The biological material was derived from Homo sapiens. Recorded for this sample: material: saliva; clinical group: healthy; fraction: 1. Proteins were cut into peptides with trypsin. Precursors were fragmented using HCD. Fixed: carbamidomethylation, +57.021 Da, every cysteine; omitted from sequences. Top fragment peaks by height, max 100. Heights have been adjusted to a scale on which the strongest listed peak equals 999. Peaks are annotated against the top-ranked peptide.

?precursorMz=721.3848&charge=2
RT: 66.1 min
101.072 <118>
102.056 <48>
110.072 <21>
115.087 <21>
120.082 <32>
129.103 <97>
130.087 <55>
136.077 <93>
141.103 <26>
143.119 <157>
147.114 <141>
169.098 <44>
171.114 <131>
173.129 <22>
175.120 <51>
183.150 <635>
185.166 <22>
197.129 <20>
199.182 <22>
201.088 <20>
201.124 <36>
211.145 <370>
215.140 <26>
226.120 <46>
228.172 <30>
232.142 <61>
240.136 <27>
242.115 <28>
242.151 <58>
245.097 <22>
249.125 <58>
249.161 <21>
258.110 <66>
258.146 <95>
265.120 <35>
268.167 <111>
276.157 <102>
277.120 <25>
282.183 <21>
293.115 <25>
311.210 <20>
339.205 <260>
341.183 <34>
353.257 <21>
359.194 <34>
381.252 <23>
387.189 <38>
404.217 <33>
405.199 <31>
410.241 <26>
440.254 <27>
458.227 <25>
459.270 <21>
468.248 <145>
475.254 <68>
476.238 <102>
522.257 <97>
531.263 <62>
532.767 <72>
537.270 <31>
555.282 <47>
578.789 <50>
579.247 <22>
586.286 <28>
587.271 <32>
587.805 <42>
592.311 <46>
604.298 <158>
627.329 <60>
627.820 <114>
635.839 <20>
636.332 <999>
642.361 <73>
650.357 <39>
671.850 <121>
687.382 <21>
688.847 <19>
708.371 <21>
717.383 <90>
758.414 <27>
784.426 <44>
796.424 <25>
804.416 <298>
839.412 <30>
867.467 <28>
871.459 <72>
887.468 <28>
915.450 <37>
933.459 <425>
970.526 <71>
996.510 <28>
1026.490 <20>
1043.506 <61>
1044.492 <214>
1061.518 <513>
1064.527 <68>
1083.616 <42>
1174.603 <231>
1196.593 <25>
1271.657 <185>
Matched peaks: y(1) = 147.114, y(2) = 276.157, y(3) = 405.199, y(4) = 476.238, y(5) = 604.298, y(6) = 717.383, y(6) 2+ = 359.194, y(7) = 804.416, y(8) = 933.459, y(9) = 1061.518, y(9) 2+ = 531.263, y(10) = 1174.603, y(10) 2+ = 587.805, y(11) = 1271.657, y(11) 2+ = 636.332, y(12) 2+ = 671.850, b(2) = 171.114, b(3) = 268.167, b(4) = 381.252, y(1)-H2O = 129.103, y(1)-NH3 = 130.087, y(2)-H2O = 258.146, y(3)-H2O = 387.189, y(4)-H2O = 458.227, y(5)-H2O = 586.286, y(5)-NH3 = 587.271, y(8)-H2O = 915.450, y(9)-H2O = 1043.506, y(9)-NH3 = 1044.492, y(9)-H2O 2+ = 522.257, y(11)-H2O 2+ = 627.329, y(11)-NH3 2+ = 627.820, a(2) = 143.119, a(4) = 353.257, internal-AP-CO = 141.103, internal-AP = 169.098, internal-SI-CO = 173.129, internal-PL-CO = 183.150, internal-AQ(+0.98) = 201.088, internal-SI = 201.124, internal-PL = 211.145, internal-LQ = 242.151, internal-QE = 258.110, internal-APL = 282.183, internal-PLQ = 339.205, internal-APLQ = 410.241, internal-PLQE = 468.248, internal-PLQES = 555.282, imm. Q = 101.072, imm. E = 102.056
First choice: VAPLQESIQAQ(+0.98)EK (tentative, 60%); VAPLQESIQ(+0.98)AQEK (doubtful, 35%)
Same sequence; the site is what is uncertain.
Species: Homo sapiens; Observed mass: 1440.755 Da